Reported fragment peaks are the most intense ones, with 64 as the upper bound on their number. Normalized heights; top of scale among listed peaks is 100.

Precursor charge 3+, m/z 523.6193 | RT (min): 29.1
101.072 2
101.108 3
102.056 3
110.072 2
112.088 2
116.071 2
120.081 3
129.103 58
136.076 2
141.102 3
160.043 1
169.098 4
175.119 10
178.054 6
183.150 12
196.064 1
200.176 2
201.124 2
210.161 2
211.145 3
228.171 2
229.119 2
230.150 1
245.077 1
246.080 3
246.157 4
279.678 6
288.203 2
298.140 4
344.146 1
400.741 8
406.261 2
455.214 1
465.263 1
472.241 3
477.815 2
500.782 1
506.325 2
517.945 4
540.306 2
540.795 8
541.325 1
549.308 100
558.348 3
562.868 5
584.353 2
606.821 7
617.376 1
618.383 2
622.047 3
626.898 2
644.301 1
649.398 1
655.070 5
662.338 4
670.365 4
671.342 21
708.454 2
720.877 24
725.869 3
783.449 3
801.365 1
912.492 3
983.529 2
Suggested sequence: KVEDPAEIENRLR
Certainty: 0.99
Calculated monoisotopic mass: 1567.8318 Da; Matched intensity: 66%; Bonds covered: 10 of 12; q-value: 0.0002
Annotated peaks:
175.119: y1
288.203: y2
558.348: y4
279.678: y4²⁺
400.741: y6²⁺
465.263: y7²⁺
500.782: y8²⁺
549.308: y9²⁺
606.821: y10²⁺
671.342: y11²⁺
720.877: y12²⁺
228.171: b2
472.241: b4
541.325: y4-NH3
670.365: y5-NH3
783.449: y6-NH3
912.492: y7-NH3
983.529: y8-NH3
540.306: y9-H2O²⁺
540.795: y9-NH3²⁺
662.338: y11-H2O²⁺
210.161: b2-H2O
211.145: b2-NH3
455.214: b4-NH3
101.108: a1
200.176: a2
517.945: parent-NH3³⁺
141.102: internal-PA-CO
169.098: internal-PA
201.124: internal-VE-CO
229.119: internal-VE
245.077: internal-ED
298.140: internal-PAE
344.146: internal-VED
102.056: imm E
112.088: imm R-NH3

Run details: The sample is from Macrostomum lignano. The protease used was Lys-N. Acquisition: HCD on Q Exactive.